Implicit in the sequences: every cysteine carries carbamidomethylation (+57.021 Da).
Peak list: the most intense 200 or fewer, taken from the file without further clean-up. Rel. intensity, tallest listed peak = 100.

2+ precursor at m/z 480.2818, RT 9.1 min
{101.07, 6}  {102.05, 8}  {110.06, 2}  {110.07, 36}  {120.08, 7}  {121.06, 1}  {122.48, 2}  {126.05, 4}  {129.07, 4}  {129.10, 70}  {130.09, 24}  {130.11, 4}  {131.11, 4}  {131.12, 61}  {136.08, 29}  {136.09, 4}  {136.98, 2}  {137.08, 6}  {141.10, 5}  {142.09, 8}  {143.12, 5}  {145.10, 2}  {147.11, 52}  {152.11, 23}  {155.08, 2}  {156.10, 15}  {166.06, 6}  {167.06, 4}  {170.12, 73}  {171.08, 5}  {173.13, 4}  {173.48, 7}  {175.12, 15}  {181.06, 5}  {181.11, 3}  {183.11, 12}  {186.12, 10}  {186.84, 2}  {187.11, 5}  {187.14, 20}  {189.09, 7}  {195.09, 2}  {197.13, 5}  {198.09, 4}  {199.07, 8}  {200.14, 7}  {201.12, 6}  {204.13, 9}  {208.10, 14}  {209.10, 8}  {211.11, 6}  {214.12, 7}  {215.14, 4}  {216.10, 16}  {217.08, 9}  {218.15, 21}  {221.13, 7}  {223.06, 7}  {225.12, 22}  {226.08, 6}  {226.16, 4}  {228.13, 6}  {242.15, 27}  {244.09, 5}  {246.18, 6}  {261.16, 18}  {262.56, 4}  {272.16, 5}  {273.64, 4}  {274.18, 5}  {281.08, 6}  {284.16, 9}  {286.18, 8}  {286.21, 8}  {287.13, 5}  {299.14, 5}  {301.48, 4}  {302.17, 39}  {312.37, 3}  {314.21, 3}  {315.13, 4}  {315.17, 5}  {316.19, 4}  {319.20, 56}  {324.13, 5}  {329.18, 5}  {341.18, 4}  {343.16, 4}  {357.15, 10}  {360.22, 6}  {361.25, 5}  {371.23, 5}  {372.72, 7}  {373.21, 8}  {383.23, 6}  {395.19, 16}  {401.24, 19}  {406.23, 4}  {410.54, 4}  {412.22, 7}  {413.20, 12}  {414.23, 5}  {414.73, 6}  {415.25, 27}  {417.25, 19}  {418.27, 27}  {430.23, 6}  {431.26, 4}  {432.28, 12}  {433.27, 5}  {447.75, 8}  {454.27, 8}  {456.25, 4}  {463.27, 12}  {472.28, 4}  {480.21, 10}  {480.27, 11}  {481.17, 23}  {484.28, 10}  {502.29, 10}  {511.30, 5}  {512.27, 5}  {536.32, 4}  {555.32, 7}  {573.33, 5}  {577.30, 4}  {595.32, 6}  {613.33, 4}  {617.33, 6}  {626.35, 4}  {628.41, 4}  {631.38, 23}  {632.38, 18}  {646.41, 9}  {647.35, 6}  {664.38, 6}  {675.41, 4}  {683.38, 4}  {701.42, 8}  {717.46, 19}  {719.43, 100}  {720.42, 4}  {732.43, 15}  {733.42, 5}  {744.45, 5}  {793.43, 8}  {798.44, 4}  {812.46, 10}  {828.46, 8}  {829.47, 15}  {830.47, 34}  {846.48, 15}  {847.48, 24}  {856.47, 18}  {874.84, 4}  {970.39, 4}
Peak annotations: 147.11 y1 +K, 204.13 y2 +G, 261.16 y3 +G, 360.22 y4 +V, 417.25 y5 +G, 631.38 y6 +K[+86.0368], 732.43 y7 +T, 846.48 y8 +N, 228.13 b2 +IN, 329.18 b3 +T, 272.16 b4^2 +K[+86.0368], 129.10 y1-18, 130.09 y1-17, 186.12 y2-18, 187.11 y2-17, 828.46 y8-18, 414.73 y8-18^2, 211.11 b2-17, 200.14 a2, 130.11 y1-18 13C, 632.38 y6 13C, 733.42 y7 13C
Leading candidate: INTK[+86.0368]GVGGK, high, 90%
Calculated monoisotopic mass: 958.5447 Da; Precursor mass error: +4.5 ppm; Matched intensity: 19%; Bonds covered: 8 of 8; From protein: Ras GTPase-activating protein-binding protein 2 (G3bp2, P97379); Location: 362-370; Order not fixed by the main ion series: none

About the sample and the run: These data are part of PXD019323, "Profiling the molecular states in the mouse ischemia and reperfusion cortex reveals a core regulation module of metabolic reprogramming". Material from Mus musculus was analysed. Digestion protease: trypsin. The instrument was Q Exactive Plus, and the fragmentation method was HCD.